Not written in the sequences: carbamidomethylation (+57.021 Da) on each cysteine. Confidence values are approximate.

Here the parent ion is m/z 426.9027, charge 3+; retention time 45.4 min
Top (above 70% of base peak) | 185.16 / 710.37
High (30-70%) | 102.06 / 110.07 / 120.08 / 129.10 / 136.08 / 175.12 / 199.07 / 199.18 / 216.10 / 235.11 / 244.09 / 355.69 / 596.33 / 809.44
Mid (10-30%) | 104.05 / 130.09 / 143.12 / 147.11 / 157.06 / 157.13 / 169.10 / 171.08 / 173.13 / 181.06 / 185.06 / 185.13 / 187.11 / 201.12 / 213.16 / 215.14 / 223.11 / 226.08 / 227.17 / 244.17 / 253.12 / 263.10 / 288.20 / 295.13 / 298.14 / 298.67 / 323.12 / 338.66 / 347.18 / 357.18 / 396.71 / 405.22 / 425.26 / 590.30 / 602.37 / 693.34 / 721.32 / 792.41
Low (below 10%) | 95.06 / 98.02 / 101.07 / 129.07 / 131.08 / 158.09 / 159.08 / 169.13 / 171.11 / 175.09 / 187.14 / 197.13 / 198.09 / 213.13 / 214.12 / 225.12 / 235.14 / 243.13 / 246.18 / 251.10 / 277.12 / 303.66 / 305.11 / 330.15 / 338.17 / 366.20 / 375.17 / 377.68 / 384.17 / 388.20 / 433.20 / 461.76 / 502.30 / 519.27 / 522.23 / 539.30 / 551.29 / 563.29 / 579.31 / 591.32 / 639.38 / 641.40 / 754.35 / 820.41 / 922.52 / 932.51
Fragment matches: 102.06 [immonium E] | 110.07 [immonium H] | 158.09 [y1-NH3] | 175.12 [y1] | 213.13 [y3^2+] | 216.10 [a2] | 226.08 [b2-H2O] | 244.09 [b2] | 288.20 [y2] | 298.67 [y5^2+] | 347.18 [y6-NH3^2+] | 355.69 [y6^2+] | 357.18 [b3] | 396.71 [y7-NH3^2+] | 405.22 [y7^2+] | 425.26 [y3] | 461.76 [y8^2+] | 539.30 [y4] | 596.33 [y5] | 693.34 [y6-NH3] | 710.37 [y6] | 792.41 [y7-NH3] | 809.44 [y7] | 922.52 [y8]
ID: NELIVNGNHIR
How sure: 99%
Modifications: none; Molecular formula: C54H91N19O17; Theoretical neutral mass: 1277.6840 Da; Mass error: +1.7 ppm; Explained intensity: 41%; Bonds covered: 9 of 10; Observed mass: 1277.686 Da

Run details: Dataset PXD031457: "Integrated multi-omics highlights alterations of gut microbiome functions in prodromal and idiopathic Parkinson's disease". Experimental condition: organism: human gut metagenome; material: feces. Protein digestion was performed with trypsin. The instrument used was Q Exactive HF.